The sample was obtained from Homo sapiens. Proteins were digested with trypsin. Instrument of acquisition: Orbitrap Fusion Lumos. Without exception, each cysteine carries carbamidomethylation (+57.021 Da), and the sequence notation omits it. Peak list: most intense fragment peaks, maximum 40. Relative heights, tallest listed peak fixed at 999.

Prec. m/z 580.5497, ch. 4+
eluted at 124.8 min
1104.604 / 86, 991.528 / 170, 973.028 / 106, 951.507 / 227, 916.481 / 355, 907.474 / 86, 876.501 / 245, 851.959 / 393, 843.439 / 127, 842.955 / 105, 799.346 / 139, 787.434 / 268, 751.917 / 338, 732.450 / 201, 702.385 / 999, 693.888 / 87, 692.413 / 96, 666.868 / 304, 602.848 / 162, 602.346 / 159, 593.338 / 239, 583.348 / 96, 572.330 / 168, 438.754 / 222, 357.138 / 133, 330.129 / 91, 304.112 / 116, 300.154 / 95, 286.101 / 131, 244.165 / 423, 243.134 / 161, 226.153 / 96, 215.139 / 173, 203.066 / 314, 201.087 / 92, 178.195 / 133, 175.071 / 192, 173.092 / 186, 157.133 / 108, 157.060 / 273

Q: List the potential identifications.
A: SDTALEEAVAEVLDHRPIEPK
Estimated confidence: confident
Competing matches: -

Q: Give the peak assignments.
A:
* 244.165 = y2
* 583.348 = y5
* 876.501 = y7
* 438.754 = y7++
* 991.528 = y8
* 1104.604 = y9
* 602.346 = y10++
* 666.868 = y11++
* 702.385 = y12++
* 751.917 = y13++
* 787.434 = y14++
* 851.959 = y15++
* 916.481 = y16++
* 973.028 = y17++
* 203.066 = b2
* 304.112 = b3
* 226.153 = y2-H2O
* 593.338 = y10-H2O++
* 842.955 = y15-H2O++
* 843.439 = y15-NH3++
* 907.474 = y16-H2O++
* 286.101 = b3-H2O
* 357.138 = b4-H2O
* 799.346 = b8-H2O
* 175.071 = a2
* 173.092 = internal TA
* 201.087 = internal EA
* 215.139 = internal LE-CO
* 243.134 = internal LE
* 300.154 = internal EAV
* 330.129 = internal EEA
* 602.848 = y10++ iso1